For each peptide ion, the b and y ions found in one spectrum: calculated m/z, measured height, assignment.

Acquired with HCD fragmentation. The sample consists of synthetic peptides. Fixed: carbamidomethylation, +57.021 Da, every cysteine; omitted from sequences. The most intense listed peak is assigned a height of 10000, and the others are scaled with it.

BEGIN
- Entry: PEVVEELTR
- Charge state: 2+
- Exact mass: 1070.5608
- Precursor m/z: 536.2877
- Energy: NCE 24
Product m/z  rel_int      assignment
175.119      353          y1
227.103      7930         b2
276.167      580          y2
326.171      4775         b3
389.251      582          y3
423.240      141          y7++
425.239      1466         b4
487.761      67           y8++
518.293      1418         y4
554.282      628          b5
647.336      4094         y5
683.325      287          b6
746.404      6235         y6
796.409      229          b7
845.473      10000        y7
974.515      2788         y8
END

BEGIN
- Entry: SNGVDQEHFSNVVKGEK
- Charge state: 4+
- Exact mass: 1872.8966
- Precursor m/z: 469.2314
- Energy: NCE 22
Product m/z  rel_int      assignment
147.113      1139         y1
202.082      1848         b2
259.104      434          b3
333.177      248          y3
430.745      145          y8++
461.272      529          y4
467.909      434          y12+++
504.280      368          y9++
506.251      9263         y13+++
558.281      10000        y15+++
560.340      707          y5
572.809      370          y10++
596.295      642          y16+++
637.330      360          y11++
701.360      326          y12++
758.873      2130         y13++
END

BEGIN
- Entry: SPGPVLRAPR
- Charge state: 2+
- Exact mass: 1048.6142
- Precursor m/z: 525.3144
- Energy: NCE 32
Product m/z  rel_int      assignment
175.119      10000        y1
185.092      3835         b2
242.114      1617         b3
272.172      2014         y2
343.209      2971         y3
404.761      3477         y7++
433.272      8887         y8++
481.798      8149         y9++
551.319      627          b6
612.394      971          y5
707.420      1093         b7
778.457      1284         b8
865.537      1942         y8
875.510      2246         b9
END